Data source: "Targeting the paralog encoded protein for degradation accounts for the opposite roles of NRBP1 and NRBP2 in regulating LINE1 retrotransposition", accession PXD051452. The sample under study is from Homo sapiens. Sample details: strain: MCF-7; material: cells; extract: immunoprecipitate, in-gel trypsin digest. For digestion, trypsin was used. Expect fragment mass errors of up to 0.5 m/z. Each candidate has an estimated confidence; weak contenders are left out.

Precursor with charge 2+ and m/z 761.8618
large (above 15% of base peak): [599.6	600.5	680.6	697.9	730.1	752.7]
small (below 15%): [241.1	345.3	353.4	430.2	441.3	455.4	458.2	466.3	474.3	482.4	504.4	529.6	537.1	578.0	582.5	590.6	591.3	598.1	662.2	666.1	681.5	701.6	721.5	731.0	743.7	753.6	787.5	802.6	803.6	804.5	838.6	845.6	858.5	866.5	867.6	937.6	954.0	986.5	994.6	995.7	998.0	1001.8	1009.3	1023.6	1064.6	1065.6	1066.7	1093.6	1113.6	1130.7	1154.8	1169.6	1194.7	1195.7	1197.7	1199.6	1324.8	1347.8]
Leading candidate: AQEEAKEAEM(+15.99)SRK
Match confidence: very high
Could also be: -
Mods: oxidation on M10; Calculated mass: 1521.7093 Da; Mass error: -0.2 ppm; From protein: DnaJ homolog subfamily C member 9 (DNAJC9, Q8WXX5); Neutral mass: 1521.709 Da
Assignments:
866.5,y7
994.6,y8 +K
1065.6,y9 +A
1194.7,y10 +E
598.1,y10++
662.2,y11++ +E
986.5,b9
752.7,precursor-H2O++
867.6,y7 M+1
995.7,y8 M+1
1066.7,y9 M+1
1195.7,y10 M+1